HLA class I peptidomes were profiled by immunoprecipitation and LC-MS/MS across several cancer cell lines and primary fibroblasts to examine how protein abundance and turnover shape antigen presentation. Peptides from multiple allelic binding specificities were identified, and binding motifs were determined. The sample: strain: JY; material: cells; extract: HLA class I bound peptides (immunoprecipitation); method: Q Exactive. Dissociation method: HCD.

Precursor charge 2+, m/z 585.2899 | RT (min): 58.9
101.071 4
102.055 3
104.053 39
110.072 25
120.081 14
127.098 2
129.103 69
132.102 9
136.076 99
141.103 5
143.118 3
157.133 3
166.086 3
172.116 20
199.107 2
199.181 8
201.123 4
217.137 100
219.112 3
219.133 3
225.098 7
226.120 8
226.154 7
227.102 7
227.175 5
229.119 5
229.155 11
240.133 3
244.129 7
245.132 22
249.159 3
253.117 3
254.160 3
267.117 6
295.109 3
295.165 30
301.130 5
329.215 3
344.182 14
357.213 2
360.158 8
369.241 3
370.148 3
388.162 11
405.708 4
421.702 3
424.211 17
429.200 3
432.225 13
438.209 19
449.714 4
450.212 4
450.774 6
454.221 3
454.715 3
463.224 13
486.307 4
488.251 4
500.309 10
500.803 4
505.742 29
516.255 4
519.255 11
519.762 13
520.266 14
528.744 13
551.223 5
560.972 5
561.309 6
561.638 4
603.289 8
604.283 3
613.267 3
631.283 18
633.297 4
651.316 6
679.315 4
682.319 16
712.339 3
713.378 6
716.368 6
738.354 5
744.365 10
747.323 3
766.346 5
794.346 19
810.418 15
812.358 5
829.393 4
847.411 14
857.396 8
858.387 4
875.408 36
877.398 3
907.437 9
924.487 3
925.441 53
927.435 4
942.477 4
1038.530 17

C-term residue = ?
Residue: leucine or isoleucine (L/I).

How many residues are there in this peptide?
Length: 9 residues.

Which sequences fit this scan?
MLDKYSHYL, probability 99%

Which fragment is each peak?
104.053 -> imm(M) | 110.072 -> imm(H) | 132.102 -> y(1) | 136.076 -> imm(Y) | 201.123 -> int LD-CO | 217.137 -> a(2) | 225.098 -> int SH | 229.119 -> int LD | 244.129 -> int DK | 245.132 -> b(2) | 295.165 -> y(2) | 301.130 -> int HY | 357.213 -> int LDK | 360.158 -> b(3) | 388.162 -> int YSH | 405.708 -> y(6)²⁺ | 429.200 -> b(7)-H2O²⁺ | 432.225 -> y(3) | 438.209 -> b(7)²⁺ | 454.221 -> y(7)-H2O²⁺ | 454.715 -> y(7)-NH3²⁺ | 463.224 -> y(7)²⁺ | 488.251 -> b(4) | 516.255 -> int KYSH | 519.255 -> y(4) | 519.762 -> y(8)²⁺ | 520.266 -> y(8)²⁺+i | 551.223 -> int YSHY | 633.297 -> b(5)-H2O | 651.316 -> b(5) | 682.319 -> y(5) | 738.354 -> b(6) | 810.418 -> y(6) | 847.411 -> a(7) | 857.396 -> b(7)-H2O | 858.387 -> b(7)-NH3 | 875.408 -> b(7) | 907.437 -> y(7)-H2O | 925.441 -> y(7) | 1038.530 -> y(8)

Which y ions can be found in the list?
y1, y2, y3, y4, y5, y6, y7 and y8.

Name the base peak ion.
Ion: a(2). m/z: 217.137. Corresponds to the first 2 residues (ML), charge 1+, minus CO.

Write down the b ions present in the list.
b2, b3, b4, b5, b6 and b7.

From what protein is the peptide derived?
Dedicator of cytokinesis protein 11 (DOCK11, Q5JSL3), residues 244 to 252.